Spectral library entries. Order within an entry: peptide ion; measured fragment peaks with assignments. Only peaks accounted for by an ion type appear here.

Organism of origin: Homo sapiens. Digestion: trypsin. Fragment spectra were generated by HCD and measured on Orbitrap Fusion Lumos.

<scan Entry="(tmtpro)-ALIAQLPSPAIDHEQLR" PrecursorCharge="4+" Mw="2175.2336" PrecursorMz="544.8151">
<mzs>110.071 175.119 305.214 353.182 376.252 397.208 455.741 489.336 491.259 539.785 583.301 602.420 631.828 673.457 682.362 797.389 801.515 910.472 981.508 1078.562 1165.600 1262.647</mzs>
<intensities>93 98 183 82 187 93 108 737 134 999 270 782 268 383 329 357 393 243 190 331 161 94</intensities>
<assignment>"imm(H)" "y(1)" "intact tag" "internal PSPA" "b(1)" "internal PAID" "y(7)²⁺" "b(2)" "y(8)²⁺" "y(9)²⁺" "y(10)²⁺" "b(3)" "y(11)²⁺" "b(4)" "y(5)" "y(6)" "b(5)" "y(7)" "y(8)" "y(9)" "y(10)" "y(11)"</assignment>
</scan>
Match probability: 0.99

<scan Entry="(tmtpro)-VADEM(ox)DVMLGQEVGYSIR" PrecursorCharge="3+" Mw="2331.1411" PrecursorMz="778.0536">
<mzs>175.119 288.203 375.235 376.287 392.111 404.283 459.229 475.320 590.347 595.320 694.389 719.389 823.428 866.426 917.454 951.487 981.451 1008.510 1080.520 1121.594 1211.563 1252.634 1253.640 1317.660</mzs>
<intensities>113 106 156 76 79 301 206 205 369 213 197 416 201 193 114 94 696 999 142 473 188 394 449 97</intensities>
<assignment>"y(1)" "y(2)" "y(3)" "a(1)" "internal DEM(ox)" "b(1)" "internal DVML" "b(2)" "b(3)" "y(5)" "y(6)" "b(4)" "y(7)" "b(5)" "b(6)-CH4SO" "y(8)" "b(6)" "y(9)" "b(7)" "y(10)" "b(8)" "y(11)" "y(11) iso1" "b(10)-CH4SO"</assignment>
</scan>
Match probability: 0.99

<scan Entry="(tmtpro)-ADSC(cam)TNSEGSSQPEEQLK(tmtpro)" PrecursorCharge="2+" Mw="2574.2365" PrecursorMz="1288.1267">
<mzs>305.214 376.251 451.320 491.278 564.404 578.310 692.462 738.341 821.505 839.388 953.431 1040.463 1047.599 1169.505 1226.528 1262.691 1263.691 1279.620 1313.559 1382.580 1383.580 1400.595 1401.594 1406.745 1407.746 1500.654 1501.655 1510.636 1511.639 1528.648 1529.652</mzs>
<intensities>119 172 624 470 293 95 200 127 181 97 179 108 999 227 89 108 111 273 102 69 75 84 112 134 194 76 84 112 200 282 326</intensities>
<assignment>"intact tag" "b(1)" "y(1)" "b(2)" "y(2)" "b(3)" "y(3)" "b(4)" "y(4)" "b(5)" "b(6)" "b(7)" "y(6)" "b(8)" "b(9)" "y(8)" "y(8) iso1" "prec-NH3²⁺" "b(10)" "b(11)-H2O" "b(11)-H2O iso1" "b(11)" "b(11) iso1" "y(10)" "y(10) iso1" "a(12)" "a(12) iso1" "b(12)-H2O" "b(12)-H2O iso1" "b(12)" "b(12) iso1"</assignment>
</scan>
Match probability: 0.99

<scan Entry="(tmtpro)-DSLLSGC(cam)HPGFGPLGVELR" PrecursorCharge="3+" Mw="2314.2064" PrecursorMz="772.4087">
<mzs>110.071 120.081 155.081 175.119 235.119 288.203 302.150 359.171 417.246 420.241 507.274 571.322 571.823 573.336 587.796 592.363 620.358 630.846 631.348 705.446 733.442 738.367 738.869 766.741 766.878 767.379 783.472 802.464 820.474 840.493 859.483 877.495 948.495 948.994 987.561 1009.531 1037.525 1044.583 1124.616 1141.635 1146.589 1174.583 1278.694 1279.697 1495.747 1496.748 1582.773 1583.780</mzs>
<intensities>423 28 63 85 38 179 26 33 27 73 50 100 106 63 82 33 202 36 43 23 190 26 34 36 36 50 120 23 81 214 34 119 23 40 104 143 325 216 45 999 48 77 43 46 26 40 42 66</intensities>
<assignment>"imm(H)" "imm(F)" "internal PG" "y(1)" "internal HP" "y(2)" "internal PGF" "internal PGFG" "y(3)" "b(1)" "b(2)" "y(11)²⁺" "y(11)²⁺ iso1" "y(5)" "b(8)²⁺" "a(3)" "b(3)" "y(12)-H2O²⁺" "y(12)-H2O²⁺ iso1" "a(4)" "b(4)" "b(11)²⁺" "b(11)²⁺ iso1" "prec-NH3³⁺" "b(12)²⁺" "b(12)²⁺ iso1" "y(7)" "b(5)-H2O" "b(5)" "y(8)" "b(6)-H2O" "b(6)" "y(18)²⁺" "y(18)²⁺ iso1" "y(9)" "a(7)" "b(7)" "y(10)" "y(11)-NH3" "y(11)" "a(8)" "b(8)" "y(12)" "y(12) iso1" "y(14)" "y(14) iso1" "y(15)" "y(15) iso1"</assignment>
</scan>
Match probability: 0.99